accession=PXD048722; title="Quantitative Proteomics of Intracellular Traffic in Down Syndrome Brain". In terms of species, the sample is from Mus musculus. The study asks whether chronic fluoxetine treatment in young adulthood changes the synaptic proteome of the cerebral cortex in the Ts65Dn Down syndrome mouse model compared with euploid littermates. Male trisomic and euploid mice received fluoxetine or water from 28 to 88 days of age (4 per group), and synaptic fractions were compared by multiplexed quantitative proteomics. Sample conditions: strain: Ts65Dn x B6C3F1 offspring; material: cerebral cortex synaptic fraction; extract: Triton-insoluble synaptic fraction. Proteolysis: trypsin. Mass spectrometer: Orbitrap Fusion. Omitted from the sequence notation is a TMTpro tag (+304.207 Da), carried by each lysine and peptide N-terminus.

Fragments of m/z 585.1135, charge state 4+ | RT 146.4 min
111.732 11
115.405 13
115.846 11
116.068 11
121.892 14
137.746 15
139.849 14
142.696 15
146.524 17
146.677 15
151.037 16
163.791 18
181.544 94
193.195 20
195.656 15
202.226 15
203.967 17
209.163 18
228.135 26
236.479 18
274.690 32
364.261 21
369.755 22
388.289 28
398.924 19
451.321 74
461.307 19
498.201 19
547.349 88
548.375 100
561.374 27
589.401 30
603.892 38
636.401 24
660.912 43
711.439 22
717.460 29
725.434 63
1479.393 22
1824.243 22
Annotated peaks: y2++ at 274.690 | y1 at 451.321 | b4++ at 547.349 | y2 at 548.375 | b5++ at 603.892 | b6++ at 660.912 | b7++ at 725.434
Match: IQKDINELNLPK (0.99)
Modified residues: only the fixed ones
Elemental formula: C87[13C]21H184N20[15N]6O29
Calculated mass: 2336.4249 Da
Mass error: -0.0 ppm
Matched intensity: 39%
Bond coverage: 6 of 11
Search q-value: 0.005
From protein: NEDD8-conjugating enzyme Ubc12 (Ube2m, P61082)
Protein positions: 34-45
Species: Mus musculus
Precursor neutral mass: 2336.425 Da